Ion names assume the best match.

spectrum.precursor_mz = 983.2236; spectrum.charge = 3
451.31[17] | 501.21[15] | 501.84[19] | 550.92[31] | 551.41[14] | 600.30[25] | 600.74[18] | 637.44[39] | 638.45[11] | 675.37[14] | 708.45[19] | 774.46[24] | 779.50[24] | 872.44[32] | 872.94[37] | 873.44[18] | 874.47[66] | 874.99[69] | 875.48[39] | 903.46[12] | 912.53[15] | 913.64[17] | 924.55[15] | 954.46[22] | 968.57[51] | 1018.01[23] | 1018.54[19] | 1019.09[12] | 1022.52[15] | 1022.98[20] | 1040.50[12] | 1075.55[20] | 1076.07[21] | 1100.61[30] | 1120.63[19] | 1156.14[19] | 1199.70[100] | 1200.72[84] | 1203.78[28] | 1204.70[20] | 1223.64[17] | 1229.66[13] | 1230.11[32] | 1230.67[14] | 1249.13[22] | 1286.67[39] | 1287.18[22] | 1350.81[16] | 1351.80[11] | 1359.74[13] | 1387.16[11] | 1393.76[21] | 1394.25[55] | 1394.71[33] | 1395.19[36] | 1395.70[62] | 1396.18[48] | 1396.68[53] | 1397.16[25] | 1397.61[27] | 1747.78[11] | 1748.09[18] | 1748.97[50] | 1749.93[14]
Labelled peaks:
451.31: y1
550.92: b9^2
600.30: b3-H2O
637.44: y2
638.45: y2 iso1
675.37: b4
708.45: y3
774.46: b5
779.50: y4
872.94: b14^2
874.99: y12^2
912.53: b7-H2O or b15-H2O^2
924.55: y13^2
1076.07: b18-H2O^2
1100.61: b9
1120.63: b19^2
1156.14: b20^2
1199.70: b10
1200.72: b10 iso1
1203.78: y8
1204.70: y8 iso1
1350.81: y9
1351.80: y9 iso1
1748.97: y12
1749.93: y12 iso1
Proposed sequence: [TMTpro]-EPSGVVGAVVPWN[Deamidated]FPLTLAAWK[TMTpro]
Confidence in the match: moderate, 80%
Observed mass: 2946.649 Da

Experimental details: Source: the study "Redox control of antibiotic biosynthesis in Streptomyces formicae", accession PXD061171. Origin (species): Streptomyces formicae. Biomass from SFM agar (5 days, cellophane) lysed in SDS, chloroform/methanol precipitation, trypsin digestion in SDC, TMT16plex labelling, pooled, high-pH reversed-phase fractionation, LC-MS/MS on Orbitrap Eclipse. Recorded for this sample: material: whole-cell biomass; medium: SFM agar; time: 5 days growth. The enzyme used for digestion was trypsin. Fragmentation was carried out by CID, with Orbitrap Eclipse as the instrument. Fragment m/z values are accurate only to about 0.5.